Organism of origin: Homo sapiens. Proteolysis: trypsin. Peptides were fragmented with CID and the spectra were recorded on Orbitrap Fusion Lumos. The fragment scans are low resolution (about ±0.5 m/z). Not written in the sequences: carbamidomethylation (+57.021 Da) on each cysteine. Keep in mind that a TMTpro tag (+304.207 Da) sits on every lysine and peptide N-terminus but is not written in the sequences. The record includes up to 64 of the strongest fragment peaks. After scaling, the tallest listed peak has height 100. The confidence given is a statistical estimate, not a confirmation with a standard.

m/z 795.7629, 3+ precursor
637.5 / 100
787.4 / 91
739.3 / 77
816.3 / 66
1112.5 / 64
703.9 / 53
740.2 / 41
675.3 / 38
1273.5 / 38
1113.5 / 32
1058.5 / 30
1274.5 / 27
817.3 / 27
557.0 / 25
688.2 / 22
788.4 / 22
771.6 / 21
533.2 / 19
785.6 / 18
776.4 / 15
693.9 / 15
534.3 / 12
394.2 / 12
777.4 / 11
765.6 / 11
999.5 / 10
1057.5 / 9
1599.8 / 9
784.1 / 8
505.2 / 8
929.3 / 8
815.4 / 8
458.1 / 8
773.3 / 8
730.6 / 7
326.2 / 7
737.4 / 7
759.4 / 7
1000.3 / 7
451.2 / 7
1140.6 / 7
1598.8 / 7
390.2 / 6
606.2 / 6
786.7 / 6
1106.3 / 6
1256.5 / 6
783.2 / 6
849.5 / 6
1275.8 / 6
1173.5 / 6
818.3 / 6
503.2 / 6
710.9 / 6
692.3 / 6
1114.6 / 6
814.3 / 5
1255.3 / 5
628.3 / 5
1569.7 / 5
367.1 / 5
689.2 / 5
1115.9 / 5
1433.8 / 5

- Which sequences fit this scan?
  VVGQVPDLPSCLPLTDNTR
Estimated probability: 99%

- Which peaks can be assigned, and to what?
  390.2 y3
394.2 b5²⁺
503.2 b2
505.2 y4
557.0 b8²⁺
606.2 y5
628.3 y11-H2O²⁺
637.5 y11²⁺
688.2 b4
689.2 b4 iso1
693.9 y12²⁺
759.4 a5
776.4 b12-H2O²⁺
785.6 b12²⁺
787.4 b5
788.4 b5 iso1
816.3 y7
817.3 y7 iso1
849.5 y15²⁺
929.3 y8
999.5 b7
1000.3 b7 iso1
1112.5 b8
1113.5 b8 iso1
1256.5 y11-NH3
1273.5 y11
1274.5 y11 iso1
1569.7 b12
1598.8 y14

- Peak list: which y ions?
  y3, y4, y5, y7, y8, y11, y12, y14 and y15.

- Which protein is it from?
  Protein unc-45 homolog B (UNC45B, Q8IWX7), residues 334 to 352.

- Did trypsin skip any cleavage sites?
  It has none.